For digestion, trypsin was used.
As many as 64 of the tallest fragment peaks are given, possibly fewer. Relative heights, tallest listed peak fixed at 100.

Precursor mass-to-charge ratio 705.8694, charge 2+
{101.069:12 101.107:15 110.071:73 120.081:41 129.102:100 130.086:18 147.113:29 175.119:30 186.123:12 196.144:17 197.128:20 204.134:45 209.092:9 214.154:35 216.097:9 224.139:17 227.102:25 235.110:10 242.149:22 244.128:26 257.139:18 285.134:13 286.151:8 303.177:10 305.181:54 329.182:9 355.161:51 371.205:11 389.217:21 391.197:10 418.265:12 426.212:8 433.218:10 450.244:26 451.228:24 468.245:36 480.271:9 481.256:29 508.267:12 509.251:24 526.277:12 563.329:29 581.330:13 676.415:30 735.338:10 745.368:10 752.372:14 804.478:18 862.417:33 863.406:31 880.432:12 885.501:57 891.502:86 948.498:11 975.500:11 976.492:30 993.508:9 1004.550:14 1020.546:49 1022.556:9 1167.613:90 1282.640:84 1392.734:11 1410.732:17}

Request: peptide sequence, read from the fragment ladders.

Precursor (2+) at m/z 705.8694: neutral mass 1409.724 Da.

y-ion series, C-terminus onward, starting at 19.018 (water plus a proton):
y1 175.119: +156.101 = R
y2 303.177: +128.058 = Q
y3 450.244: +147.067 = F
y4 563.329: +113.085 = L/I
y5 676.415: +113.086 = L/I
y6 804.478: +128.063 = Q
y7 891.502: +87.024 = S
y8 1020.546: +129.044 = E
y9 1167.613: +147.067 = F
y10 1282.640: +115.027 = D
MH+ minus the last y ion: 128.09 = K

We read the b series from the N-terminus, starting from a proton (1.007):
b2 244.128: +243.121 = a mass that would fit D + K, or G + W, or R + S
b3 391.197: +147.069 = F

The matched peptide reads KDFESQLLFQR and has a calculated mass of 1409.730 Da. Caveat: nothing in these steps tells L from I.

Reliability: 0.99
What each peak is: y(9) 1167.613 | y(7) 891.502 | y(10) 1282.640 | y(8) 1020.546 | immonium F 120.081 | y(5) 676.415 | y(1) 175.119 | y(4) 563.329 | b(8)++ 481.256 | y(3) 450.244 | b(2) 244.128 | b(2)-NH3 227.102 | y(6) 804.478 | precursor 1410.732 | a(1) 101.107 | y(3)-NH3 433.218 | y(2) 303.177 | b(3) 391.197 | int. SQL 329.182 | y(2)-NH3 286.151
Likely interfering peptide: QLFHPEQLITGK/2 at m/z 705.89, with y(1) 147.113 | y(2) 204.134 | b(2) 242.149 | y(3) 305.181 | b(3) 389.217 | y(4) 418.265 | b(4) 526.277 | b(6) 752.372 | b(7) 880.432 | y(8) 885.501 | b(8) 993.508 | y(9) 1022.556